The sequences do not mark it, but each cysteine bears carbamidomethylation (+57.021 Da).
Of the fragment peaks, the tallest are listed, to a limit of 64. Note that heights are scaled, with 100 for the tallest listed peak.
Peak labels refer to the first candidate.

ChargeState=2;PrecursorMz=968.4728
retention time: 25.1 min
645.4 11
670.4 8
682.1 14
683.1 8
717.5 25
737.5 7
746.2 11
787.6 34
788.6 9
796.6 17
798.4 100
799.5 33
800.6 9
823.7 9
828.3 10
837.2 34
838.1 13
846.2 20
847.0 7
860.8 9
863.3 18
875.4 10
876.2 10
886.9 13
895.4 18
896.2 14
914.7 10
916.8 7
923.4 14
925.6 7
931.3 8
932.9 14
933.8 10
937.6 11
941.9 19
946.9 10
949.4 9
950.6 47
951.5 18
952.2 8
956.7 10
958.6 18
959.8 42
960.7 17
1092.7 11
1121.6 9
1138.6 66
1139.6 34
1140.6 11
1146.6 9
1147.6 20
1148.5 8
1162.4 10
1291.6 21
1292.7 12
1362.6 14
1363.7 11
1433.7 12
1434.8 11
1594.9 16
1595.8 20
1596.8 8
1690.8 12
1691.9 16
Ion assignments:
y7 645.4
y11 1138.6
y15 1594.9
b7 798.4
b11 1291.6
b12 +A 1362.6
b13 +A 1433.7
b13^2 717.5
b16 +GTV 1690.8
y11-NH3 1121.6
parent-H2O^2 959.8
b7+i 799.5
y11+i 1139.6
b11+i 1292.7
b12+i 1363.7
b13+i 1434.8
y15+i 1595.8
Possible sequences:
- NARPPFDCGFEAAGTVVK (0.99)
Mods: only the fixed ones; Formula: C85H130N24O26S; Explained intensity: 42%; Bonds covered: 6 of 17; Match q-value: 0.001; Measured neutral mass: 1934.931 Da

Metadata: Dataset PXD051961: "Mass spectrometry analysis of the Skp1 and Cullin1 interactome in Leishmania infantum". The sample under study is from Leishmania infantum. Sample conditions: material: promastigote cells; genotype: parental Cas9 T7 (untagged control); treatment: anti-myc pull-down, no bait (control); extract: anti-myc immunoprecipitate, on-bead tryptic digest. The protein sample was treated with trypsin for digestion. MS instrument: LTQ Orbitrap Velos | fragmentation: CID. MS2 resolution: low (0.5 m/z tolerance).